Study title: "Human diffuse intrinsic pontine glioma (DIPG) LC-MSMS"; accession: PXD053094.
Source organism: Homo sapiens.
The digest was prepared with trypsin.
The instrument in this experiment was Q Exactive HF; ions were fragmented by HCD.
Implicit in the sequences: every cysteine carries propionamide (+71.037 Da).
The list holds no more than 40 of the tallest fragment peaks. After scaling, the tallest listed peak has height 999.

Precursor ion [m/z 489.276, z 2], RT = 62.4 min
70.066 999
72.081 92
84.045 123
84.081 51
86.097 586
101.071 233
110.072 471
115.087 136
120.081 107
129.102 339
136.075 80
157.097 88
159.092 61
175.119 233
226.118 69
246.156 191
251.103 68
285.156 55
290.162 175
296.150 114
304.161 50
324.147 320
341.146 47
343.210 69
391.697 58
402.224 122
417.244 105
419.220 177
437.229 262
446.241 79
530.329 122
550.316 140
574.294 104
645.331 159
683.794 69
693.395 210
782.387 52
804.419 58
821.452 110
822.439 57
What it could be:
  GVQYLIER	99%
Modifications: none
Calculated mass: 976.5342 Da
Species: Homo sapiens
Observed mass: 976.537 Da
Order not shown by the fragments: G1-V2
Fragment assignments:
  72.081 imm. V
  84.045 imm. E-H2O
  86.097 imm. L/I
  101.071 imm. Q
  129.102 a2
  136.075 imm. Y
  157.097 b2
  175.119 y1
  285.156 b3
  304.161 y2
  402.224 y6-H2O++
  417.244 y3
  530.329 y4
  693.395 y5
  804.419 y6-NH3
  821.452 y6